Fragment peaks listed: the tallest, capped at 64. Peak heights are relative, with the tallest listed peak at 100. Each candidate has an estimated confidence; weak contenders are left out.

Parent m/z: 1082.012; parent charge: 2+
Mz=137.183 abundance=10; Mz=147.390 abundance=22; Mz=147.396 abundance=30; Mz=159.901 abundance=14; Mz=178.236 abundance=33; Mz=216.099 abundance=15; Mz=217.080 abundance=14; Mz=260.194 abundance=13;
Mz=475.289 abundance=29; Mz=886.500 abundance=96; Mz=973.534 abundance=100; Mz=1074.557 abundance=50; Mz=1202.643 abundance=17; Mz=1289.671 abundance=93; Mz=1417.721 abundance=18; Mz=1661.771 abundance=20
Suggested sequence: SESQANEQSQTSPSNITNLK, 90%
Modified residues: none; Formula: C86H143N27O38; Matched intensity: 69%; Cleavages seen: 8 of 19; Residues whose order the peaks leave open: S1-E2, S3-E7, Q10-T11, P13-I16, T17-N18, L19-K20
Ion assignments:
| m/z | ion |
|---|---|
| 216.099 | int(SQ) |
| 217.080 | b2 |
| 260.194 | y2 |
| 475.289 | y4 |
| 886.500 | y8 |
| 973.534 | y9 |
| 1202.643 | y11 |
| 1289.671 | y12 |
| 1417.721 | y13 |

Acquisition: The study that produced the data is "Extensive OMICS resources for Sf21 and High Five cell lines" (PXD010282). Organisms in this study: Spodoptera frugiperda and Trichoplusia ni. Sample details: strain: High Five; material: cells; extract: tryptic peptides, high pH reversed-phase prefractionated; method: MaxQuant Andromeda peak list, HCD FTMS. Digestion was done with trypsin. Peaks come from MaxQuant's processed lists, in which most multiply charged fragments are given as 1+.